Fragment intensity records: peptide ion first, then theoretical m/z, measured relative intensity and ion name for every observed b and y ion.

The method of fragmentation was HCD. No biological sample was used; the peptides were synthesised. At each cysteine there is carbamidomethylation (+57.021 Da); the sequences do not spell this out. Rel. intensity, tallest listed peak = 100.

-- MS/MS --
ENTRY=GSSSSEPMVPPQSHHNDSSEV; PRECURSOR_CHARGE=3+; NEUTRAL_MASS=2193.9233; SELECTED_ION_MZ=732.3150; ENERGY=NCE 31
118.086 9.2 (y(1))
145.061 13.3 (b(2))
232.093 2.6 (b(3))
247.129 3.1 (y(2))
319.125 2.5 (b(4))
334.161 1.3 (y(3))
406.157 1.4 (b(5))
421.193 1.6 (y(4))
536.220 1.7 (y(5))
618.766 9.2 (y(11)++)
632.252 1.6 (b(7))
650.263 3.3 (y(6))
667.292 100.0 (y(12)++)
716.826 7.5 (y(13)++)
773.341 2.9 (b(15)++)
787.322 11.7 (y(7))
830.873 32.9 (y(15)++)
862.361 4.0 (b(9))
924.381 5.7 (y(8))
982.426 2.6 (y(18)++)
1011.413 5.8 (y(9))
1069.458 5.0 (y(20)++)
1139.471 3.3 (y(10))
1236.524 15.2 (y(11))
1333.577 90.0 (y(12))
1432.645 5.0 (y(13))
1563.686 0.8 (y(14))

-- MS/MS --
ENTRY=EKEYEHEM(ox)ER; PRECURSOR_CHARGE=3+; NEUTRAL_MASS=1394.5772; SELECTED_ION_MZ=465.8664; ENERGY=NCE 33
175.119 52.5 (y(1))
304.162 27.0 (y(2))
359.153 100.0 (y(5)++)
423.674 29.6 (y(6)++)
451.197 43.3 (y(3))
473.201 52.2 (b(7)++)
505.206 88.2 (y(7)++)
569.727 89.6 (y(8)++)
580.240 76.4 (y(4))
717.298 43.1 (y(5))
1009.404 14.2 (y(7))

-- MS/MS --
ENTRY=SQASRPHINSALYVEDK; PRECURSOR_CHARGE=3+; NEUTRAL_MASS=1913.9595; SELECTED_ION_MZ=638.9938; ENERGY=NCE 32
147.113 23.8 (y(1))
216.098 57.5 (b(2))
262.140 53.2 (y(2))
265.638 1.4 (b(5)++)
287.135 7.4 (b(3))
314.164 0.5 (b(6)++)
382.694 42.7 (b(7)++)
391.182 20.8 (y(3))
439.236 11.4 (b(8)++)
490.251 22.4 (y(4))
496.257 23.6 (b(9)++)
530.268 11.4 (b(5))
539.773 18.0 (b(10)++)
575.292 42.3 (b(11)++)
576.301 1.0 (y(10)++)
627.321 11.3 (b(6))
631.834 53.1 (b(12)++)
644.830 1.7 (y(11)++)
653.314 26.0 (y(5))
693.357 5.1 (y(12)++)
713.365 21.6 (b(13)++)
762.900 5.2 (b(14)++)
764.380 48.5 (b(7))
766.398 17.4 (y(6))
771.407 2.7 (y(13)++)
814.923 26.5 (y(14)++)
827.421 3.8 (b(15)++)
837.435 11.7 (y(7))
850.442 100.0 (y(15)++)
877.464 4.6 (b(8))
884.934 2.9 (b(16)++)
914.471 2.1 (y(16)++)
924.467 16.3 (y(8))
991.507 1.5 (b(9))
1038.510 26.4 (y(9))
1149.576 2.6 (b(11))
1151.594 4.4 (y(10))
1262.660 2.5 (b(12))
1288.653 0.5 (y(11))
1385.706 2.8 (y(12))
1425.723 1.5 (b(13))